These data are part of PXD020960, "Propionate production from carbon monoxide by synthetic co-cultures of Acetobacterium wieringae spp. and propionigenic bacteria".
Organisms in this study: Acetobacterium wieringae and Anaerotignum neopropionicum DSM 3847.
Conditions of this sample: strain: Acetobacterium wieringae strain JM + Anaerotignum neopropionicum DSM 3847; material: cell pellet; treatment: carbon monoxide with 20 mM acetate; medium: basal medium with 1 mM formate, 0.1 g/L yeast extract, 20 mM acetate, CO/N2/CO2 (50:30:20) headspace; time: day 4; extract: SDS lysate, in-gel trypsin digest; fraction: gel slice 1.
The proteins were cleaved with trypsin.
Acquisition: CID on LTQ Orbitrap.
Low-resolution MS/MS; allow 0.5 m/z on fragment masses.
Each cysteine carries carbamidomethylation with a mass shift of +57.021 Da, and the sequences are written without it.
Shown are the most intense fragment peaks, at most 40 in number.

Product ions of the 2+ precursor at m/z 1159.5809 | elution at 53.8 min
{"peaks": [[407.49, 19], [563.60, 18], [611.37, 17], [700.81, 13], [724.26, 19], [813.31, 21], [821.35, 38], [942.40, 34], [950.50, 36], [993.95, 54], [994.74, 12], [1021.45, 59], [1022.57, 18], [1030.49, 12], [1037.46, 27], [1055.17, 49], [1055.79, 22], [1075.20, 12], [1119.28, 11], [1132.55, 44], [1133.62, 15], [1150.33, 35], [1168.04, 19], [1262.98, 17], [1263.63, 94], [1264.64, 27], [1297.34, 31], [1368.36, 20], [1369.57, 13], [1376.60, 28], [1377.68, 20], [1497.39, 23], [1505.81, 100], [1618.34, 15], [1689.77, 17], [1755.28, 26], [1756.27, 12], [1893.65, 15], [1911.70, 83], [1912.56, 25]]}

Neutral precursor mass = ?
2317.147 Da, which is the difference m/z − 1.00728 multiplied by 2.

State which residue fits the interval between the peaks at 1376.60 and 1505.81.
The interval measures 129.21 and matches glutamate (E), residue mass 129.04.

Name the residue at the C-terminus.
Lysine (K).

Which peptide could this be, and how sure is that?
1. AEMPAEAIEIIEAEEEGVIFK 0.99

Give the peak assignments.
  407.49 y(3)+
  821.35 y(7)+
  950.50 y(8)+
  1021.45 y(9)+
  1263.63 y(11)+
  1376.60 y(12)+
  1505.81 y(13)+
  1689.77 y(15)+
  993.95 y(18)++
  813.31 b(8)+
  942.40 b(9)+
  1055.17 b(10)+
  1297.34 b(12)+
  1368.36 b(13)+
  1497.39 b(14)+
  1911.70 b(18)+
  611.37 b(6)-H2O+
  1037.46 b(10)-H2O+
  1893.65 b(18)-H2O+
  1022.57 y(9)+ 13C
  1264.64 y(11)+ 13C
  1377.68 y(12)+ 13C
  1912.56 b(18)+ 13C

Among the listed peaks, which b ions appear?
b8, b9, b10, b12, b13, b14 and b18.

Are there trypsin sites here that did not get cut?
No.

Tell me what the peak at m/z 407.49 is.
It is y(3)+ at m/z 407.49: the last 3 residues (IFK), charge 1+.

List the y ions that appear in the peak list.
y3, y7, y8, y9, y11, y12, y13, y15 and y18.